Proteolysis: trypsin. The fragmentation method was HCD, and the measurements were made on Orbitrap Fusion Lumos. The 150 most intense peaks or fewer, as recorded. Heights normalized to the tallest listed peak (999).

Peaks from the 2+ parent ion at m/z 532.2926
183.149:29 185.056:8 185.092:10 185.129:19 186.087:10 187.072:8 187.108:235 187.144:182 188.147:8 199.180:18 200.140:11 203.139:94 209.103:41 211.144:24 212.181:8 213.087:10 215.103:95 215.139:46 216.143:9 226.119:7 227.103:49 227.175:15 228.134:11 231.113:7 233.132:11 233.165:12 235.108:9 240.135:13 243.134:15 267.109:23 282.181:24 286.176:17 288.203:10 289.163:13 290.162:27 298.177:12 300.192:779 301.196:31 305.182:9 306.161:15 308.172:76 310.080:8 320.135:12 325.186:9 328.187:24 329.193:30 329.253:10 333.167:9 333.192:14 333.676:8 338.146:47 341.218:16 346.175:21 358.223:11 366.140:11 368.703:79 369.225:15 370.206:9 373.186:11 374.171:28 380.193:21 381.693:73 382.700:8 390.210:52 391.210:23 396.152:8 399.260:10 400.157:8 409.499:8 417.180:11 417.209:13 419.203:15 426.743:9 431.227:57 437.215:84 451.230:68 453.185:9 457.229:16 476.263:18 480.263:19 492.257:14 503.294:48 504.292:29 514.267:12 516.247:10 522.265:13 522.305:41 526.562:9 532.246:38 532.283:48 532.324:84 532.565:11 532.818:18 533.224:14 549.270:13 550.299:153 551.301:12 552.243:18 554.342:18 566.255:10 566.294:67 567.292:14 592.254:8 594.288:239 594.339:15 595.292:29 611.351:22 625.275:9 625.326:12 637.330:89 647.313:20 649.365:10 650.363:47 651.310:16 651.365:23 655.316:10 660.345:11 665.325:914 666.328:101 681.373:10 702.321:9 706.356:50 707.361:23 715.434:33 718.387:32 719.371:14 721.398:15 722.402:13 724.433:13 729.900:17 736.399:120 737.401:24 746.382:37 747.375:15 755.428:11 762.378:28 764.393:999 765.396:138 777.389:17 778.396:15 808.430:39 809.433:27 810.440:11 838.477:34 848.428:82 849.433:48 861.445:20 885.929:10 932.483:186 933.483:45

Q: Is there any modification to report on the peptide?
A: No, none.

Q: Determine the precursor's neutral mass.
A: The neutral mass is 1062.571 Da, from (m/z − 1.00728) × 2.

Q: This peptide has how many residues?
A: Number of residues: 10.

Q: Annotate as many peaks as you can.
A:
203.139	y2 +AL
300.192	y3 +P
399.260	y4 +V
736.399	y7 +EHA
368.703	y7^2
215.103	b2 +DV
328.187	b3 +I
457.229	b4 +E
594.288	b5 +H
665.325	b6 +A
333.167	b6^2
764.393	b7 +V
861.445	b8 +P
431.227	b8^2
932.483	b9 +A
185.129	y2-18
282.181	y3-18
718.387	y7-18
647.313	b6-18
746.382	b7-18
187.108	a2
566.294	a5
637.330	a6
209.103	internal-HA
215.139	internal-IE-28
243.134	internal-IE
267.109	internal-EH
308.172	internal-HAV
320.135	internal-EHA-18
338.146	internal-EHA
380.193	internal-IEH
437.215	internal-EHAV
451.230	internal-IEHA
216.143	internal-IE-28 13C
301.196	y3 13C
567.292	a5 13C
595.292	b5 13C
666.328	b6 13C
737.401	y7 13C
765.396	b7 13C
933.483	b9 13C

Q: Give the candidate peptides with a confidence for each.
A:
- DVIEHAVPAL 0.99
Probably mixed in: LLNIEIPPR/2 at m/z 532.83, with b2 227.175, b3 341.218, y3 369.225, y5 611.351, y6 724.433, y7 838.477